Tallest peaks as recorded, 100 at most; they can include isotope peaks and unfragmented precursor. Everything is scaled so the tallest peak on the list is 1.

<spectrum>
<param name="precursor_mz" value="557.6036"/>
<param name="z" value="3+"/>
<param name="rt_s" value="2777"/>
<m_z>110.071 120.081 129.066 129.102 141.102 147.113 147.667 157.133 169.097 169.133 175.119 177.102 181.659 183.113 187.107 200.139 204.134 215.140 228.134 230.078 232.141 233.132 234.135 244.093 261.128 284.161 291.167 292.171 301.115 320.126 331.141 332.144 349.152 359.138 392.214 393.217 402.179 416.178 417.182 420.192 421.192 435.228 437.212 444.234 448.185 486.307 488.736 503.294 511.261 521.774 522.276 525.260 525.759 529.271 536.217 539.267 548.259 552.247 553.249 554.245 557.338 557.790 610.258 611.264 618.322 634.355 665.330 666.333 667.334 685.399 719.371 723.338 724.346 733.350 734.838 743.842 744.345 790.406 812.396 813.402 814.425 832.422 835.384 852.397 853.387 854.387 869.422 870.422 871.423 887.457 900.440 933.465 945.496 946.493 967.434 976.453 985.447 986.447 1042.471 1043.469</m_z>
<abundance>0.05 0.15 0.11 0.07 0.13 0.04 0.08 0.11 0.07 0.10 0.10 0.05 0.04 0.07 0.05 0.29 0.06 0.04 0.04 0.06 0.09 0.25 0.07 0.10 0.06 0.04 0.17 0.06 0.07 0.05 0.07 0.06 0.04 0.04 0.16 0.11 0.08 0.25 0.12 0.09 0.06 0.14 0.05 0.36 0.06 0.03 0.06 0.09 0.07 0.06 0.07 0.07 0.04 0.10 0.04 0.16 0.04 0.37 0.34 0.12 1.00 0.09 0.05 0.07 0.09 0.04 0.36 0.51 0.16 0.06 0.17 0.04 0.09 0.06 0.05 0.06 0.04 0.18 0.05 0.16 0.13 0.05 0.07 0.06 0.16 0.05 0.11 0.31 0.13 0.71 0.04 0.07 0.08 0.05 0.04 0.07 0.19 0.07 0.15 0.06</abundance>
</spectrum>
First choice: ALTEEGHTVDTVADGR
Estimated probability: 90%
Close rivals: none close
Molecular formula: C68H111N21O28
Monoisotopic mass: 1669.7907 Da
Mass error: -1.1 ppm
Measured neutral mass: 1669.789 Da
Marked peaks: {"157.133": "a2", "175.119": "y1", "618.322": "y6", "232.141": "y2", "933.465": "y9", "743.842": "y14^2", "733.350": "y7", "832.422": "y8", "110.071": "H immonium", "734.838": "y14-H2O^2", "744.345": "y14^2+i"}

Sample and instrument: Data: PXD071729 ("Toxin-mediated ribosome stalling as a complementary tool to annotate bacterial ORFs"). The origin of the sample is Mycobacterium tuberculosis H37Rv. Protein digestion was performed with trypsin. The measurements were made on Orbitrap Eclipse.